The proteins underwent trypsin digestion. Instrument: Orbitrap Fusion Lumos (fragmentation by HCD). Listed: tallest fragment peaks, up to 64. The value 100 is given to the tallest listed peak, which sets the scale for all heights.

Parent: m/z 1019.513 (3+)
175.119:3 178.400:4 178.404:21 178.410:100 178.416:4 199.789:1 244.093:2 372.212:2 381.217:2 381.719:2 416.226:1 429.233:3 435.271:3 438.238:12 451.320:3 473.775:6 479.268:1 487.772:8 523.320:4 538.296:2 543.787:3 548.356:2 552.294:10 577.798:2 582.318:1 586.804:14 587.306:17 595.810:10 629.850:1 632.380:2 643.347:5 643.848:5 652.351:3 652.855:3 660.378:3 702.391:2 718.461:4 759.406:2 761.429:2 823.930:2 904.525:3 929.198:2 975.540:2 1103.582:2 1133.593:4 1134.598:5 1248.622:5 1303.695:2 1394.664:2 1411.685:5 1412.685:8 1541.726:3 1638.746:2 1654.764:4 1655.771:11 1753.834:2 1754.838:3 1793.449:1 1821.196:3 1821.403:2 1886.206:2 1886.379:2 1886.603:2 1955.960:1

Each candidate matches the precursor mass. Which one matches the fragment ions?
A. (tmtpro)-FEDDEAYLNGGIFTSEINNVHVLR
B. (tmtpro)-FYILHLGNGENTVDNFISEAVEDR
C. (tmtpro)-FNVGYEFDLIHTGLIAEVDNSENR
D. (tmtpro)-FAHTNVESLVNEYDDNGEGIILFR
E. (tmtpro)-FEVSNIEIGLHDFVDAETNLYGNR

Answer: D ((tmtpro)-FAHTNVESLVNEYDDNGEGIILFR).

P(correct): 99%
Explained peaks: 175.119 is y1, 244.093 is int. NE, 372.212 is b4-18^2, 381.217 is b4^2, 429.233 is b5-18^2, 435.271 is y3, 438.238 is b5^2, 487.772 is b6^2, 523.320 is b2, 548.356 is y4, 552.294 is b7^2, 586.804 is b8-18^2, 587.306 is b8-18^2+i, 595.810 is b8^2, 632.380 is a3, 643.347 is b9-18^2, 643.848 is b9-18^2+i, 652.351 is b9^2, 652.855 is b9^2+i, 660.378 is b3, 718.461 is y6, 761.429 is b4, 904.525 is y8, 1103.582 is b7, 1133.593 is y10, 1134.598 is y10+i, 1248.622 is y11, 1303.695 is b9, 1394.664 is y12-17, 1411.685 is y12, 1412.685 is y12+i, 1654.764 is y14, 1753.834 is y15, 1754.838 is y15+i